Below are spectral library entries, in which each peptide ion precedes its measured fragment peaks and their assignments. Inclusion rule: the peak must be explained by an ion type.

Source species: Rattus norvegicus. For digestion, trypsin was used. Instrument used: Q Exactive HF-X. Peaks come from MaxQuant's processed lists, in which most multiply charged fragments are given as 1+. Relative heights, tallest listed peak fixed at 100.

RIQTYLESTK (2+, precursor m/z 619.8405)
[101.071,17] = Q immonium,[102.055,27] = E immonium,[112.087,15] = R-NH3 immonium
[129.102,90] = y1-H2O,[130.086,61] = y1-NH3,[136.076,31] = Y immonium
[147.113,100] = y1,[230.152,14] = y2-H2O,[248.161,44] = y2
[335.192,54] = y3,[398.252,7] = b3,[446.225,10] = y4-H2O
[464.235,12] = y4,[499.300,20] = b4,[662.361,53] = b5
[747.454,24] = a6,[775.447,53] = b6,[876.492,33] = a7
[887.461,12] = b7-NH3,[904.489,88] = b7,[963.529,22] = a8
[973.513,16] = b8-H2O,[974.492,10] = b8-NH3,[991.513,33] = b8
[1064.576,30] = a9,[1074.557,10] = b9-H2O,[1092.569,13] = b9
Estimated probability: 0.99